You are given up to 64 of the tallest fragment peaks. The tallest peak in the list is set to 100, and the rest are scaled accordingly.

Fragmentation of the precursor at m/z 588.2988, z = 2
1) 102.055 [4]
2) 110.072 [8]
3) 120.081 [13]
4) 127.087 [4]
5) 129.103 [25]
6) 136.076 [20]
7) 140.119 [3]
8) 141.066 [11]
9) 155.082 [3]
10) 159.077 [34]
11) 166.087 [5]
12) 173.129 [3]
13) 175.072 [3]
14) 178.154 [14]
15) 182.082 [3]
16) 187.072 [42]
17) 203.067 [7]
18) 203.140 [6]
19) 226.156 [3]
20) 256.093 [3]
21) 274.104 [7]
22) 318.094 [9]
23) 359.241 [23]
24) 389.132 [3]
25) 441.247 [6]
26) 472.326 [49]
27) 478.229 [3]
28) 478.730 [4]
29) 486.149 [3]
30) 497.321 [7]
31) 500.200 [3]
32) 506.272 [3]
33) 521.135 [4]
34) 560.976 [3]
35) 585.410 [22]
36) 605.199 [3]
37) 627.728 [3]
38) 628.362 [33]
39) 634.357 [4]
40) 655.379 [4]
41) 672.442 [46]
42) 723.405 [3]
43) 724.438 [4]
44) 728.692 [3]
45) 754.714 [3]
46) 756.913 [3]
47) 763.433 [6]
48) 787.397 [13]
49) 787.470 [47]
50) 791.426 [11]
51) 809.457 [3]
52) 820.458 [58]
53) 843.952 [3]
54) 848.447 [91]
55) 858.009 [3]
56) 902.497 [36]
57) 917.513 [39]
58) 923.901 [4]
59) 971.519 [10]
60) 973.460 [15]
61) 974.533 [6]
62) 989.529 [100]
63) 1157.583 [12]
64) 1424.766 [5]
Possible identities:
- GESDDSILRLA 0.99
Modifications: none; Monoisotopic mass: 1174.5830 Da; Intensity explained: 51%; Backbone bonds with an ion: 8 of 10; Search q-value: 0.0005; Stretches of unproven order: G1-E2, L10-A11
Fragment annotation: 102.055: imm E, 159.077: a2, 175.072: internal SD-28, 187.072: b2, 203.067: internal SD, 203.140: y2, 256.093: b3-18, 274.104: b3, 318.094: internal SDD, 359.241: y3, 389.132: b4, 472.326: y4, 478.229: b9-18(2+), 486.149: b5-18, 585.410: y5, 672.442: y6, 787.470: y7, 902.497: y8, 971.519: y9-18, 973.460: b9, 989.529: y9

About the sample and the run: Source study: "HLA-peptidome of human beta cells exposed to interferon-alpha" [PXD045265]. Taxon: Homo sapiens. Immunopeptidomics of the human ECN90 beta-cell line, resting or exposed to interferon-alpha, to see how the cytokine changes the HLA class I peptide repertoire. Only interferon-alpha-treated runs are present in this subset, with biological replicates split into odd and even HPLC fractions. Sample conditions: strain: ECN90 beta-cell line; material: pancreatic beta cells; treatment: interferon-alpha; fraction: even HPLC fractions pool. Undigested sample; no protease applied. Acquired on Q Exactive HF.